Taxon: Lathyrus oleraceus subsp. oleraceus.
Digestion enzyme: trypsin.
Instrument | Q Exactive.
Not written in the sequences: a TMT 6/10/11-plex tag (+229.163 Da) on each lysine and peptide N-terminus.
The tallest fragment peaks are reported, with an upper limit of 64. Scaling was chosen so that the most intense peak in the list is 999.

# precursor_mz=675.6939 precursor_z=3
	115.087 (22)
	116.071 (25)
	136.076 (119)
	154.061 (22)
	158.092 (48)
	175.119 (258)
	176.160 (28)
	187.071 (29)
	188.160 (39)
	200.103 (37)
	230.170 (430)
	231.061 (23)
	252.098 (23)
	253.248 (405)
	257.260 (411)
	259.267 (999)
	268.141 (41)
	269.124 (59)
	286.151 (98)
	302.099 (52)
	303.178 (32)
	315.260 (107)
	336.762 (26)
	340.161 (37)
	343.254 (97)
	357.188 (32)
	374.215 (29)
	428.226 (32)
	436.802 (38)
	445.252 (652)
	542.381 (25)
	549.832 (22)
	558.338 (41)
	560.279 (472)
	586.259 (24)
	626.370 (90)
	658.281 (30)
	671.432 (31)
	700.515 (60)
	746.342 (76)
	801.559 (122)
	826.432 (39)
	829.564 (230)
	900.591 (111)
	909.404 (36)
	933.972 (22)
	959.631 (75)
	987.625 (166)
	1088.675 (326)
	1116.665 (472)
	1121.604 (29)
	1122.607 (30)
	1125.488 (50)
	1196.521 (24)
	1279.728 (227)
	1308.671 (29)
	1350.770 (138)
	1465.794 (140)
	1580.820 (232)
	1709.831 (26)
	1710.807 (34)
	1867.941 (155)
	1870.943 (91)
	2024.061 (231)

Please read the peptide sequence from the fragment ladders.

Precursor m/z 675.6939 at 3+ works out to 2024.060 Da neutral mass.

Stepping through the y ions from the C-terminus, beginning from water plus a proton (19.018):
y1 175.119: +156.101 = R
y2 303.178: +128.059 = Q
y3 374.215: +71.037 = A
y4 445.252: +71.037 = A
y5 560.279: +115.027 = D
y? 746.342: +186.063 = a gap that may be W, or A + D, or E + G (this step gives no order)
y? 909.404: +163.062 = Y
y? 1125.488: +216.084 = a gap that may be C + L/I, or D + T, or E + S (this step gives no order)
y? 1196.521: +71.033 = A
End of the y ladder to MH+: 828.55 = an unresolved gap

b ladder, starting at 1.007 for a proton, read from the N-terminus:
b1 343.254: +342.247 = L/I with the terminal +229.16
b2 700.515: +357.261 = K(+229.16)
b4 900.591: +200.076 = a gap that may be A + E, or C + P (this step gives no order)
b5 987.625: +87.034 = S
b6 1116.665: +129.040 = E
b7 1279.728: +163.063 = Y
b8 1350.770: +71.042 = A
b9 1465.794: +115.024 = a mass that would fit D
b10 1580.820: +115.026 = D

From b 700.515, y 1196.521 and the neutral mass: 129.04 = E

Putting the steps together: LKEASEYA{115.024}DAAQR. This is not a full sequence. I and L are not distinguished.

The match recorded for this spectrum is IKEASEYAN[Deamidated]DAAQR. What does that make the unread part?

115.024: N[Deamidated], 115.027 by calculation
The peptide's calculated mass is 2024.058 Da.

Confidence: very high, 99%
Interpreted peaks:
175.119: y1
303.178: y2
374.215: y3
445.252: y4
560.279: y5
746.342: y7
909.404: y8
1125.488: y10
1196.521: y11
343.254: b1
700.515: b2
900.591: b4
987.625: b5
1116.665: b6
1279.728: b7
1350.770: b8
1465.794: b9
1580.820: b10
826.432: b11^2+
158.092: y1-17
286.151: y2-17
357.188: y3-17
428.226: y4-17
658.281: y6-17
549.832: b6-18^2+
315.260: a1
801.559: a3
959.631: a5
1088.675: a6
187.071: AN[Deamidated] internal
200.103: AQ internal
231.061: N[Deamidated]D internal
302.099: AN[Deamidated]D internal
136.076: immonium Y
230.170: whole tag